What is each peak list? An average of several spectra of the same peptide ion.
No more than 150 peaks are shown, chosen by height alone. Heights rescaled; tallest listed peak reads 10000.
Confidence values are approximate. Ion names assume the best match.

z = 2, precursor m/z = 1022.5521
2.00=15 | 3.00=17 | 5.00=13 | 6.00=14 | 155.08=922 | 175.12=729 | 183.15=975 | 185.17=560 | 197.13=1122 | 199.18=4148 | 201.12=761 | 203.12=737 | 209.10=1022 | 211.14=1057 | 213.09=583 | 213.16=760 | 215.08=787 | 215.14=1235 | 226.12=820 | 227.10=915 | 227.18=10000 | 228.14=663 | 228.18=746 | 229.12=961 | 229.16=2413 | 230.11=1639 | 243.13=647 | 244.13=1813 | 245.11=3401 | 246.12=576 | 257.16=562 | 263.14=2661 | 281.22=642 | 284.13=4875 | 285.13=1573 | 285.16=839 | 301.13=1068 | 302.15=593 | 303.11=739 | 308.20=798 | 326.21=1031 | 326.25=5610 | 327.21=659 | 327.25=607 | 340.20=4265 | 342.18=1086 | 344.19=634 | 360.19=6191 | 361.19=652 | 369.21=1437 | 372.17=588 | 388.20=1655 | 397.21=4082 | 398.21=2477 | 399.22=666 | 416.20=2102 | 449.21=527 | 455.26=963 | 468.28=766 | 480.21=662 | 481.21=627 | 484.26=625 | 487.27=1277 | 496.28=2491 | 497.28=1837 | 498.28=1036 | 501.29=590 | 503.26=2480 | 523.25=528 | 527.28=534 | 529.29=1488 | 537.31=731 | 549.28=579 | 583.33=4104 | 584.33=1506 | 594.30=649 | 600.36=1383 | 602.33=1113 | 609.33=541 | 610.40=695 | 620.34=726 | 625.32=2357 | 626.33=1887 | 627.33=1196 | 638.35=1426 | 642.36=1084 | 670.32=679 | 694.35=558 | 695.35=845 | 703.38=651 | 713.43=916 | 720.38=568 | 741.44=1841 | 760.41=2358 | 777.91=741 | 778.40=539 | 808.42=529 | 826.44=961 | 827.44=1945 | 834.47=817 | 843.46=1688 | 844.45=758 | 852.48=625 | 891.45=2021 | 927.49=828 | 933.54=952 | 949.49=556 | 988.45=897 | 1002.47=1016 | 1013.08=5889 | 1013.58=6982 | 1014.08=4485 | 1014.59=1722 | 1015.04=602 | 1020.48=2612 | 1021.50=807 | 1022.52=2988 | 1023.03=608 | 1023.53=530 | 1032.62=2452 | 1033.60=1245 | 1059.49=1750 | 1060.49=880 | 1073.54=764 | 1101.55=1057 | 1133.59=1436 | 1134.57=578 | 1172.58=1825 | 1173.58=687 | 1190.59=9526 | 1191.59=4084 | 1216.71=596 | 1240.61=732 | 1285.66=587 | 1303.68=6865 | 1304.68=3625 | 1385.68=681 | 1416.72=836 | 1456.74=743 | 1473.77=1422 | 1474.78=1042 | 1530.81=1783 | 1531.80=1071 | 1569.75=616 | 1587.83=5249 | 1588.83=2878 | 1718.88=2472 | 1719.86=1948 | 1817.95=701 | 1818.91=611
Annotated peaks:
y3+ +HAL: 340.20
y4+ +Y: 503.26
y5+ +V: 602.33
y6+ +T: 703.38
y7+ +G: 760.41
y8+ +M: 891.45
y9+ +E: 1020.48
y10+ +L: 1133.59
y11+ +G: 1190.59
y12+ +I: 1303.68
y14+ +GI: 1473.77
y15+ +G: 1530.81
y16+ +G: 1587.83
y17+ +M: 1718.88
y18+ +V: 1817.95
b2+ +LL: 227.18
b3+ +V: 326.25
b8+: 741.44
y9-H2O+: 1002.47
y11-H2O+: 1172.58
y12-H2O+: 1285.66
a2+: 199.18
int. LV-CO: 185.17
int. TV: 201.12
int. HA: 209.10
int. LV: 213.16
int. LE-CO: 215.14
int. GGI: 228.14
int. LE: 243.13
int. VY: 263.14
int. GGGI: 285.16
int. YH: 301.13
int. MGGG: 303.11
int. YHA: 372.17
b2+ isotope: 228.18
b3+ isotope: 327.25
y9+ isotope: 1021.50
y11-H2O+ isotope: 1173.58
y11+ isotope: 1191.59
y12+ isotope: 1304.68
y14+ isotope: 1474.78
y15+ isotope: 1531.80
y16+ isotope: 1588.83
y17+ isotope: 1719.86
Leading candidate: LLVMGGGIIGLEMGTVYHAL (confidence 0.99)
Modified residues: none
Source protein: Dihydrolipoyl dehydrogenase (lpdA, P0A9P0)
Location: 178-197
Taxon: Escherichia coli
Residues whose order the peaks leave open: G7-I8, H18-L20

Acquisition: The sample was prepared from Escherichia coli. Which fragmentation method? HCD.